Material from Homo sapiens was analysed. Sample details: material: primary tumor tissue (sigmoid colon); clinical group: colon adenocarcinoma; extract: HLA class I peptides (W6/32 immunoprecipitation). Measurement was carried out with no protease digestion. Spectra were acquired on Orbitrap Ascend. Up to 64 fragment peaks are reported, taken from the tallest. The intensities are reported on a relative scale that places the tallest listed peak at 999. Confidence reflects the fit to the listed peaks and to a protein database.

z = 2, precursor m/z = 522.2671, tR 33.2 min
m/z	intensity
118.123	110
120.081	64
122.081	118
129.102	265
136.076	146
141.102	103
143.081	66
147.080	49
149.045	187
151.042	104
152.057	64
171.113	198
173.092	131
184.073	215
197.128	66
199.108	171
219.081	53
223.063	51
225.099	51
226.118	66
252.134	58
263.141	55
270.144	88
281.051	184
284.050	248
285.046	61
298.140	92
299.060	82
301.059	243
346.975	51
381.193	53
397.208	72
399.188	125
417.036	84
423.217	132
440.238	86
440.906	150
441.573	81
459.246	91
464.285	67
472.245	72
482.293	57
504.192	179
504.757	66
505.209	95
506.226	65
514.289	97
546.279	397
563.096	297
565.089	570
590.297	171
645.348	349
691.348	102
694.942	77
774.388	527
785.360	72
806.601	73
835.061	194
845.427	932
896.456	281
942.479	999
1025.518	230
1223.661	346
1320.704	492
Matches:
* TPAEVSHRF - confident, 99%
PTMs: none
Formula: C46H70N14O14
Precursor mass error: +0.1 ppm
Source protein: GON-4-like protein (GON4L, Q3T8J9)
Position in protein: 2189-2197
Protein's organism: Homo sapiens
Precursor neutral mass: 1042.520 Da
Residues whose order the peaks leave open: H7-F9
What each peak is:
459.25: y3
546.28: y4
645.35: y5
774.39: y6
845.43: y7
423.22: y7++
942.48: y8
199.11: b2
270.14: b3
399.19: b4
252.13: b3-H2O
171.11: a2
298.14: PAE internal
397.21: PAEV internal
120.08: immonium F